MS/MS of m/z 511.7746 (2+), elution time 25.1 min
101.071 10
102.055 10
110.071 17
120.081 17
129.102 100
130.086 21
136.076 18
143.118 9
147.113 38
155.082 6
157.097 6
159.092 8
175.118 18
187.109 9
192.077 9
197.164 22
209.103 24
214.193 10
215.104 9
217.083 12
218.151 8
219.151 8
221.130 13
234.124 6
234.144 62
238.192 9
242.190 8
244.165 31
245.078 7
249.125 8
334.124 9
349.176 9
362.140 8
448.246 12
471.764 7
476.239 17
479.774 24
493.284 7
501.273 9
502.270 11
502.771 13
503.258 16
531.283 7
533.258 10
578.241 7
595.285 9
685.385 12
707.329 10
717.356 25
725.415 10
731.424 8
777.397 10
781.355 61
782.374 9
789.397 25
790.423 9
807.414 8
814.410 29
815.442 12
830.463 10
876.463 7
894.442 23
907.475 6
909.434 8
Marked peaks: 129.102 (y1-18), 130.086 (y1-17), 147.113 (y1), 159.092 (immonium W), 214.193 (a2), 234.144 (y2), 242.190 (b2), 349.176 (y3), 362.140 (internal-M(+15.99)VD), 448.246 (y4), 479.774 (p-64^2), 502.771 (p-18^2), 503.258 (p-17^2), 531.283 (y5-64), 578.241 (y5-17), 595.285 (y5), 717.356 (y6-64), 781.355 (y6), 789.397 (b6), 894.442 (y7)
Interpretation: KIWM(+15.99)VDSK
ID confidence: 0.90
Formula: C46H75N11O13S; Mass error: +7.8 ppm; Matched intensity: 49%; Protein match: NADP-dependent malic enzyme, mitochondrial (ME3, Q16798); Residues: 365-372; Species: Homo sapiens

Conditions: Sample: Homo sapiens. Enzymatic digestion was performed using trypsin. Fragmentation type: HCD.